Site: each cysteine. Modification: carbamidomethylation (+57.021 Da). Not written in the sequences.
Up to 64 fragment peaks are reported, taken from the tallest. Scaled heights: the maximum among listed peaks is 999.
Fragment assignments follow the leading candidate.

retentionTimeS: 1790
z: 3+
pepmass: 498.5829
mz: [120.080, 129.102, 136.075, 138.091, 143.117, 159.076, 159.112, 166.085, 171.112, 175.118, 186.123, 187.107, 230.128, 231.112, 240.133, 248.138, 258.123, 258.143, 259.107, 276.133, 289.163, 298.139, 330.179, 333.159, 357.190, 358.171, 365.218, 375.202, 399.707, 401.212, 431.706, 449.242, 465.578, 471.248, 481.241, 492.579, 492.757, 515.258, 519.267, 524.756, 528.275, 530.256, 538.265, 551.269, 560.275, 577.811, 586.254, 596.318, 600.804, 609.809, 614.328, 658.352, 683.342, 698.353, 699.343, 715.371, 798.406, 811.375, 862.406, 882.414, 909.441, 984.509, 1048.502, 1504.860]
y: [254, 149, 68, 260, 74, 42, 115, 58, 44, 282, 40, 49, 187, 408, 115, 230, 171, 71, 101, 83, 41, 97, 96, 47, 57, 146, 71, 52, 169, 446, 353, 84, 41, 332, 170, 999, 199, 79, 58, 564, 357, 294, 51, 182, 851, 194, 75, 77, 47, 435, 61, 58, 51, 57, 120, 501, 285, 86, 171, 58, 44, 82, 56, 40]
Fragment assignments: 175.12 (y1 +R), 401.21 (y3 +PE), 530.26 (y4 +E), 658.35 (y5 +K), 715.37 (y6 +G), 862.41 (y7 +M(+15.99)), 431.71 (y7++), 481.24 (y8++ +V), 1048.50 (y9 +S), 524.76 (y9++), 560.28 (y10++ +A), 609.81 (y11++ +V), 683.34 (y12++ +F), 276.13 (b2 +QF), 375.20 (b3 +V), 798.41 (y7-CH4SO), 399.71 (y7-CH4SO++), 449.24 (y8-CH4SO++), 984.51 (y9-CH4SO), 492.76 (y9-CH4SO++), 528.28 (y10-CH4SO++), 551.27 (y10-H2O++), 577.81 (y11-CH4SO++), 600.80 (y11-H2O++), 258.12 (b2-H2O), 259.11 (b2-NH3), 357.19 (b3-H2O), 358.17 (b3-NH3), 515.26 (b5-H2O), 614.33 (b6-H2O), 538.27 (b10-H2O++), 248.14 (a2), 492.58 (precursor-H2O+++), 143.12 (int VA-CO), 159.08 (int AS), 159.11 (int SV-CO), 171.11 (int VA), 186.12 (int GK), 187.11 (int SV), 240.13 (int KE-H2O), 258.14 (int KE), 333.16 (int M(+15.99)GK), 120.08 (imm F)
ID: QFVASVM(+15.99)GKEPER (prob. 99%)
Theoretical neutral mass: 1492.7344 Da; Error: -5.0 ppm; Share of listed intensity explained: 78%; Bond coverage: 11 of 12; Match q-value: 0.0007; Protein: Chaperone protein DnaK (dnaK, A0A060HMF2); Taxon: Nitrososphaera viennensis; Observed mass: 1492.727 Da

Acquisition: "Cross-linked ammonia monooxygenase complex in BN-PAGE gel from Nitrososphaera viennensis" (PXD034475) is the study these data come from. The sample is from Nitrososphaera viennensis EN76. Sample details: strain: EN76; material: membrane protein complex (ammonia monooxygenase band); treatment: DSSO cross-linking; medium: freshwater medium with ammonium chloride and pyruvate, continuous culture; extract: DDM membrane extract, BN-PAGE band 7. The protease here was trypsin. Instrument: Q Exactive HF (fragmentation by HCD).